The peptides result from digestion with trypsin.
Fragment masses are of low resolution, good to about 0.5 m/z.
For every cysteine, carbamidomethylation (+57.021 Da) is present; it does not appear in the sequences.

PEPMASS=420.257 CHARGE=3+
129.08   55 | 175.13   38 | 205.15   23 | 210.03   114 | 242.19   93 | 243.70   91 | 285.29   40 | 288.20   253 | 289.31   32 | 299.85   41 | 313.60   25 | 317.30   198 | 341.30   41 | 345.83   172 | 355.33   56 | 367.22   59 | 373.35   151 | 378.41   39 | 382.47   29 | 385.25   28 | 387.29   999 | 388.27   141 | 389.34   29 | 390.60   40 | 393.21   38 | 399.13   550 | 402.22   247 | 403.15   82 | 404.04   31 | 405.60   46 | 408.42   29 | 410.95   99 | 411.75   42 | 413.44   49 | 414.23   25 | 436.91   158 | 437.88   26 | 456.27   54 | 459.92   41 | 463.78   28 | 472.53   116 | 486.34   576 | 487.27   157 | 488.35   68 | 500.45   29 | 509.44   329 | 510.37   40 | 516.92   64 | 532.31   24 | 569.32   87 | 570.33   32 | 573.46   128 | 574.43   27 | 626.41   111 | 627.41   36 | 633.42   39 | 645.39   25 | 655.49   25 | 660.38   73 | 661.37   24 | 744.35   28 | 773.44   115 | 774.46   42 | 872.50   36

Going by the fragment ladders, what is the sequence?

The neutral mass of the precursor (m/z 420.257, 3+) is 1257.749 Da.

y series, read from the C-terminus, starting from water plus a proton (19.018):
y1 175.13: +156.11 = R
y2 288.20: +113.07 = L/I
y3 387.29: +99.09 = V
y4 486.34: +99.05 = V
y5 633.42: +147.08 = possibly F, or M(+15.99)
Step from the final y ion to the whole peptide (MH+): 625.34 = a gap, not read here

b series, read from the N-terminus, beginning at a proton (1.007):
b2 242.19: +241.18 = a mass that would fit K/Q + L/I
b3 341.30: +99.11 = V
b4 456.27: +114.97 = D
b5 569.32: +113.05 = L/I
b6 626.41: +57.09 = G
b7 773.44: +147.03 = possibly F, or M(+15.99)
b8 872.50: +99.06 = V
Whole peptide (MH+, less water) minus the last b ion: 368.25 = a gap, not read here

Together the steps give <241.18>VDLG<147.03>VVLR, with each open stretch written as its mass. Any L could be I.

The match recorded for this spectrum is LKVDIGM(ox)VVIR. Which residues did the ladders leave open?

241.18 = LK (calculated 241.179)
147.03 = M(ox) (calculated 147.035)
Peptide mass: 1257.748 Da (calculated).

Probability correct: 99%
Assignments: y3 387.29 | y4 486.34 | y9^2 509.44 | y2 288.20 | y7^2 402.22 | y5^2 317.30 | y6^2 345.83 | b8^2 436.91 | y4 isotope 487.27 | y3 isotope 388.27 | y10^2 573.46 | b7 773.44 | b6 626.41 | b2 242.19 | y4^2 243.70 | b5 569.32 | b4 456.27 | b7 isotope 774.46 | y8^2 459.92 | b3 341.30 | b5^2 285.29 | y5 633.42 | y1 175.13 | b8 872.50 | b6 isotope 627.41 | b5 isotope 570.33